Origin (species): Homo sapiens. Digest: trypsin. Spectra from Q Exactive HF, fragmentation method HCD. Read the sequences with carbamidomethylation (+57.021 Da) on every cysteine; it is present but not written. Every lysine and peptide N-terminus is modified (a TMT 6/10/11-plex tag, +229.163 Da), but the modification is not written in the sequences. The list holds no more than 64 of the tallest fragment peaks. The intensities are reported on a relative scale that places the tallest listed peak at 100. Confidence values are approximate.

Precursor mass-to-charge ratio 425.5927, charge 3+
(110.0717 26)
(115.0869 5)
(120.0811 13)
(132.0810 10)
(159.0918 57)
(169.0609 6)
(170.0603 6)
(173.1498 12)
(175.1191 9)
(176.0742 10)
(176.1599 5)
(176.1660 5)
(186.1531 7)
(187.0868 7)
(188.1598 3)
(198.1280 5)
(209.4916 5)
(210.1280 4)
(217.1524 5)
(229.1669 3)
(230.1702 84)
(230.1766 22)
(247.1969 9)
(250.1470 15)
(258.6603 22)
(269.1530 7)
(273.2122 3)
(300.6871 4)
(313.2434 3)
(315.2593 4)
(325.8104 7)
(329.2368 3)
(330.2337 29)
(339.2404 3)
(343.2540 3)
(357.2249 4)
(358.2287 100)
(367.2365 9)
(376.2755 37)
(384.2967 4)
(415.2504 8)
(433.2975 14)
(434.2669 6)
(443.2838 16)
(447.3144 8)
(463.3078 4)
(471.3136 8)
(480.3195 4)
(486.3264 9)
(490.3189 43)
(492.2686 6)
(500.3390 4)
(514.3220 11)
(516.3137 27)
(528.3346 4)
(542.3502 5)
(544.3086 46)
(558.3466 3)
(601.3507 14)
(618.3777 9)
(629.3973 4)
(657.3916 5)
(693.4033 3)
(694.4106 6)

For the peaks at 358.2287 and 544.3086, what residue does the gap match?
Here the gap is 186.0799, a match for tryptophan (W) with its residue mass of 186.0793.

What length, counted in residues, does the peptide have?
Length: 7 residues.

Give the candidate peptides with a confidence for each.
QWIQGGK, 0.98

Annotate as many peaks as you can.
159.0918 imm W; 217.1524 y2^2; 230.1702 whole tag; 330.2337 a1; 358.2287 b1; 376.2755 y1; 433.2975 y2; 490.3189 y3; 516.3137 a2; 544.3086 b2; 601.3507 y4-17; 618.3777 y4; 629.3973 a3; 657.3916 b3

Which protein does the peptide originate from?
Endoplasmic reticulum mannosyl-oligosaccharide 1,2-alpha-mannosidase (MAN1B1, Q9UKM7), residues 472 to 478.